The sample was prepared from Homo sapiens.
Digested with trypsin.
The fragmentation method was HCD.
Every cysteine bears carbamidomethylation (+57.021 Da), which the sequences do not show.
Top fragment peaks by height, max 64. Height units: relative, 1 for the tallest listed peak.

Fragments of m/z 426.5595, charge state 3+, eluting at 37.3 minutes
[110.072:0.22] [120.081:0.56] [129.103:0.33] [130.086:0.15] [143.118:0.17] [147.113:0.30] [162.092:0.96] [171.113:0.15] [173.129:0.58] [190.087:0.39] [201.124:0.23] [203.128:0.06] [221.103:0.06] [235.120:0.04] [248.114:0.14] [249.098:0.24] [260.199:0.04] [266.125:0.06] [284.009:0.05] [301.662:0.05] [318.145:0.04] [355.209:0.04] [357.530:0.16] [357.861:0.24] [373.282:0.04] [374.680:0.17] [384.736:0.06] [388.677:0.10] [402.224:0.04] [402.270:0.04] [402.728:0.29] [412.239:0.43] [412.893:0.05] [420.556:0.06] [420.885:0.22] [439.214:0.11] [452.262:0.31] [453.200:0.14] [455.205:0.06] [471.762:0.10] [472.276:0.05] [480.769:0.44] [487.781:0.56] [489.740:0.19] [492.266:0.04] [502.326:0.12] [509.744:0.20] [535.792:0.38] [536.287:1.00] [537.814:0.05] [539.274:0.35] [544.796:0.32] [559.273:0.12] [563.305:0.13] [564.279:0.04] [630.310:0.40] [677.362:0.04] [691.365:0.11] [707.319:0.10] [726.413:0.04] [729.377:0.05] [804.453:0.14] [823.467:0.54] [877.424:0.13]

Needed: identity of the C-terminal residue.
That is lysine (K).

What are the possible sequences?
[Acetyl]-FQHPSHELLK (confidence 99%)

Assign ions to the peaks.
y1+ 147.113
y2+ 260.199
y3+ 373.282
y4+ 502.326
y6+ 726.413
y7+ 823.467
y7++ 412.239
y8++ 480.769
y9++ 544.796
b1+ 190.087
b2+ 318.145
b3+ 455.205
b6++ 388.677
b7++ 453.200
b8++ 509.744
y1-H2O+ 129.103
y1-NH3+ 130.086
y8-H2O++ 471.762
y9-H2O++ 535.792
y9-NH3++ 536.287
a1+ 162.092
p-H2O+++ 420.556
p-NH3+++ 420.885
internal HP 235.120
internal QH 266.125
internal PSHEL 564.279
internal PSHELL 677.362
immonium H 110.072
immonium F 120.081